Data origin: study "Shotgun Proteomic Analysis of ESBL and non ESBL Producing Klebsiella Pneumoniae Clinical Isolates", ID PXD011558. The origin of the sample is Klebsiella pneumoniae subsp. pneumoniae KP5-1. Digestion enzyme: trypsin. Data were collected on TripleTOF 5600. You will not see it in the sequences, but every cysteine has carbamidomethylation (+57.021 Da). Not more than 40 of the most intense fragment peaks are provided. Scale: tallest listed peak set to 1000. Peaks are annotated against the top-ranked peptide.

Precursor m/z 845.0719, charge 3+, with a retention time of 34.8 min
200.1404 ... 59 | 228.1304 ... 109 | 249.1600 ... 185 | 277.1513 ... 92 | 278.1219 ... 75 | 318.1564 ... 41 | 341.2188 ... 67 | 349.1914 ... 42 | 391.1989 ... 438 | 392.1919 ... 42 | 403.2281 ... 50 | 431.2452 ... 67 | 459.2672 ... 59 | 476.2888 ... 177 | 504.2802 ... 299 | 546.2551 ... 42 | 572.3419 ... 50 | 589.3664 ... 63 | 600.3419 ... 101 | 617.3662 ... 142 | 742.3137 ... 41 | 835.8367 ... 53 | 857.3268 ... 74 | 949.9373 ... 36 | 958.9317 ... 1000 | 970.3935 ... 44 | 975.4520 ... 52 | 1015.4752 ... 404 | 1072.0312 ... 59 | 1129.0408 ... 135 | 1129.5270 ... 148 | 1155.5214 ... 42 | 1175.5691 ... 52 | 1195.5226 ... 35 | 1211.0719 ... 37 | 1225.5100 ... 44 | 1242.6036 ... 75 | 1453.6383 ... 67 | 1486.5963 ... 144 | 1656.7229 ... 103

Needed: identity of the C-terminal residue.
It is lysine (K).

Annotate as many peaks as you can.
958.9317 -> y17++, 391.1989 -> b3, 1015.4752 -> y18++, 504.2802 -> b4, 249.1600 -> a2, 476.2888 -> a4, 1129.5270 -> y20++ M+1, 1486.5963 -> y13, 617.3662 -> b5, 1129.0408 -> y20++, 228.1304 -> internal NI, 1656.7229 -> y15, 600.3419 -> b5-NH3, 277.1513 -> b2, 1242.6036 -> y11, 857.3268 -> y7, 341.2188 -> internal NII, 589.3664 -> a5, 1072.0312 -> y19++, 200.1404 -> y2-H2O, 970.3935 -> y8, 1225.5100 -> y11-NH3, 349.1914 -> y3, 546.2551 -> internal PYGID, 1155.5214 -> y10, 742.3137 -> y6, 949.9373 -> y17-H2O++

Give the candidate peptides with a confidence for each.
LYNIIPYGIDESGKIDYDDMAK, 99%

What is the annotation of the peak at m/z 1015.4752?
That peak, m/z 1015.4752, is y18++: the last 18 residues (IPYGIDESGKIDYDDMAK), charge 2+.